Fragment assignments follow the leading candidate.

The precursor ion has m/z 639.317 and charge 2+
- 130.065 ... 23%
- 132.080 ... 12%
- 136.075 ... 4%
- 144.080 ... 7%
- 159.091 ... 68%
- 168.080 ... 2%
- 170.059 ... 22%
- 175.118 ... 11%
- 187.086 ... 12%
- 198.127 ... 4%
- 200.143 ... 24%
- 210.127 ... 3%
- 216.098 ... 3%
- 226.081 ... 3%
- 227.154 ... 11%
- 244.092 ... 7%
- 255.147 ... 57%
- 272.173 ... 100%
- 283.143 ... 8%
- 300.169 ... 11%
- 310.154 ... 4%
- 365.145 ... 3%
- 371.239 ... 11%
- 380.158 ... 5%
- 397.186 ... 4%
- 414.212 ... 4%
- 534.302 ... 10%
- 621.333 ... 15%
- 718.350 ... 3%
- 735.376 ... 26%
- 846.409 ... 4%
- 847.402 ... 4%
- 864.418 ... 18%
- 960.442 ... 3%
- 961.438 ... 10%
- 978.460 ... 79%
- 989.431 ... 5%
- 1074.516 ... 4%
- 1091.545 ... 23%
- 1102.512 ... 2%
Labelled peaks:
175.118  y1 +R
272.173  y2 +P
371.239  y3 +V
534.302  y4 +Y
621.333  y5 +S
735.376  y6 +N
864.418  y7 +E
978.460  y8 +N
1091.545  y9 +L
300.169  b2 +WL
414.212  b3 +N
255.147  y2-NH3
718.350  y6-NH3
846.409  y7-H2O
960.442  y8-H2O
961.438  y8-NH3
1074.516  y9-NH3
397.186  b3-NH3
989.431  b8-NH3
216.098  int. NE-CO
226.081  int. NE-H2O
244.092  int. NE
365.145  int. NSY
136.075  imm(Y)
159.091  imm(W)
Candidate: WLNENSYVPR
Certainty: almost certain
Molecular formula: C58H84N16O17; Calculated mass: 1276.6200 Da; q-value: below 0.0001; Measured neutral mass: 1276.619 Da; Residues whose order the peaks leave open: none

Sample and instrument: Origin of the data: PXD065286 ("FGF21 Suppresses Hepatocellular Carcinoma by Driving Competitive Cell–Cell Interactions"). Sample organism: Canis lupus familiaris. Sample details: strain: MDCK; material: cells; genotype: FLAG-tagged ASK1 stable expression with tetracycline-inducible Scrib shRNA; extract: biotin switch, anti-FLAG immunoprecipitation of ASK1, trypsin digest. Protease used: trypsin. Acquired on Q Exactive.